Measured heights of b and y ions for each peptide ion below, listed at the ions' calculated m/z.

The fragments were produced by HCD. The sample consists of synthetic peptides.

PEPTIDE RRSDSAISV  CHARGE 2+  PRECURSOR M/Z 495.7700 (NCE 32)
118.086 11 y1
205.118 55 y2
258.138 100 b4(2+)
301.654 16 b5(2+)
313.210 5 b2
318.202 3 y3
337.172 55 b6(2+)
393.714 57 b7(2+)
437.230 43 b8(2+)
476.271 3 y5
515.268 14 b4
673.338 15 b6
786.422 10 b7

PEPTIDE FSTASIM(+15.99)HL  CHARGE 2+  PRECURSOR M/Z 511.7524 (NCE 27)
132.102 33 y1
235.108 49 b2
269.161 42 y2
308.660 2 y5(2+)
336.155 6 b3
344.178 4 y6(2+)
394.702 11 y7(2+)
407.193 2 b4
416.196 34 y3
438.218 2 y8(2+)
529.280 18 y4
616.312 93 y5
687.349 66 y6
788.397 100 y7
875.429 56 y8

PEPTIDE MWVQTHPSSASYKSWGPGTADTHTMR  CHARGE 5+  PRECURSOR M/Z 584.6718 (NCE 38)
175.119 96 y1
272.637 50 y4(2+)
306.159 19 y2
318.127 75 b2
323.160 56 y5(2+)
380.674 18 y6(2+)
407.207 94 y3
416.193 18 y7(2+)
466.716 15 y8(2+)
495.227 15 y9(2+)
543.753 81 y10(2+)
544.266 100 y4
572.264 74 y11(2+)
645.314 89 y5
665.304 15 y12(2+)
760.341 95 y6
772.867 17 y14(2+)
831.378 62 y7
880.413 9 b7
932.425 26 y8
933.434 19 y17(2+)
989.447 47 y9
994.460 11 b18(2+)
1020.466 12 y19(2+)
1086.500 39 y10
1143.521 62 y11
1329.600 20 y12
1416.632 20 y13

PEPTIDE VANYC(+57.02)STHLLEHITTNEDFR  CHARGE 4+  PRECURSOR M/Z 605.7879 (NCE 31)
171.113 48 b2
175.119 14 y1
285.156 8 b3
322.187 100 y2
437.214 5 y3
566.257 6 y4
566.773 7 y9(2+)
631.294 5 y10(2+)
658.311 7 y16(3+)
680.300 10 y5
687.836 7 y11(2+)
712.665 20 y17(3+)
713.333 12 b12(2+)
744.378 14 y12(2+)
750.680 13 y18(3+)
774.359 13 y19(3+)
781.348 24 y6
812.908 13 y13(2+)
863.431 14 y14(2+)
882.395 92 y7
906.947 23 y15(2+)
986.963 40 y16(2+)
992.465 8 b17(2+)
995.479 20 y8
1068.494 11 y17(2+)
1132.538 11 y9
1261.581 9 y10
1374.665 5 y11

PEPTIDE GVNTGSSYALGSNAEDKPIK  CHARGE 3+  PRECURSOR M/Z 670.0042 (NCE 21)
136.074 1 immonium Y
147.113 1 y1
157.097 40 b2
243.176 1 y4(2+)
271.140 15 b3
300.689 1 y5(2+)
357.250 2 y3
372.188 14 b4
400.729 1 y7(2+)
429.209 3 b5
457.751 1 y8(2+)
485.345 5 y4
501.267 1 y9(2+)
516.241 1 b6
529.777 2 y10(2+)
586.320 2 y11(2+)
621.838 3 y12(2+)
703.370 4 y13(2+)
729.414 1 y6
746.886 8 y14(2+)
790.402 18 y15(2+)
800.451 1 y7
818.912 72 y16(2+)
869.436 41 y17(2+)
914.494 1 y8
926.458 100 y18(2+)
1001.526 1 y9
1058.548 2 y10
1171.632 1 y11
1242.669 1 y12

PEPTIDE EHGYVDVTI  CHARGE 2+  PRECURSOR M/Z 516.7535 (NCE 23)
132.102 43 y1
233.150 67 y2
267.109 3 b2
324.130 1 b3
332.218 1 y3
351.148 2 b6(2+)
400.682 8 b7(2+)
447.245 1 y4
451.206 27 b8(2+)
487.194 3 b4
586.262 7 b5
701.289 23 b6
800.357 100 b7
901.405 54 b8

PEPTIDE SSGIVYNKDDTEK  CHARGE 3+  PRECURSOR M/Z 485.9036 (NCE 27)
147.113 12 y1
175.071 23 b2
232.093 3 b3
345.177 3 b4
368.180 3 y6(2+)
377.203 5 y3
425.201 3 y7(2+)
492.230 5 y4
506.733 17 y8(2+)
556.267 52 y9(2+)
590.778 6 b11(2+)
612.809 16 y10(2+)
641.320 100 y11(2+)
684.836 35 y12(2+)
735.352 7 y6
849.395 7 y7
1012.458 8 y8